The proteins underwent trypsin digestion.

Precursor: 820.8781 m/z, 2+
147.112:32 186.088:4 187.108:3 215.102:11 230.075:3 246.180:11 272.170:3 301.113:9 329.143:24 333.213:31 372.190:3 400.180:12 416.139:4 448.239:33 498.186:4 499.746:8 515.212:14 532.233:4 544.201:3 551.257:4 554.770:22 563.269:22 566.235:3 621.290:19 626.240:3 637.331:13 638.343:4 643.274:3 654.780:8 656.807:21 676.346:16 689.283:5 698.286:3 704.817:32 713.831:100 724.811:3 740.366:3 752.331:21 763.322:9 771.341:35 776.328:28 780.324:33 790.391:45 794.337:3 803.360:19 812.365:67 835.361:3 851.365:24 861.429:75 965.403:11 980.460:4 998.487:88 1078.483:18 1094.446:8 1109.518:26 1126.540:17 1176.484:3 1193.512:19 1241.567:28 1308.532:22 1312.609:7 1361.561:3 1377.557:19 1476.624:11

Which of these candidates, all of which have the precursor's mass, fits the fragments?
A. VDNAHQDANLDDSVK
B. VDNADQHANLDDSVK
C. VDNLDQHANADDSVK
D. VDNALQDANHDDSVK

Option B: VDNADQHANLDDSVK. Count of matched b and y ions: 25 for A, 30 for B, 16 for C and 19 for D.

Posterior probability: 0.99
Labelled peaks:
* 147.112 = y1
* 186.088 = internal NA
* 187.108 = a2
* 215.102 = b2
* 230.075 = internal DN
* 246.180 = y2
* 301.113 = internal DNA
* 329.143 = b3
* 333.213 = y3
* 400.180 = b4
* 416.139 = internal DNAD
* 448.239 = y4
* 498.186 = b5-NH3
* 499.746 = y9^2
* 515.212 = b5
* 554.770 = y10-H2O^2
* 563.269 = y5
* 621.290 = y11^2
* 626.240 = b6-NH3
* 643.274 = b6
* 654.780 = b12^2
* 656.807 = y12^2
* 676.346 = y6
* 689.283 = b13-H2O^2
* 698.286 = b13^2
* 704.817 = y13-H2O^2
* 713.831 = y13^2
* 752.331 = a7
* 771.341 = y14^2
* 780.324 = b7
* 790.391 = y7
* 812.365 = prec-NH3^2
* 851.365 = b8
* 861.429 = y8
* 965.403 = b9
* 998.487 = y9
* 1078.483 = b10
* 1109.518 = y10-NH3
* 1126.540 = y10
* 1176.484 = b11-NH3
* 1193.512 = b11
* 1241.567 = y11
* 1308.532 = b12
* 1312.609 = y12
* 1377.557 = b13-H2O
* 1476.624 = b14-H2O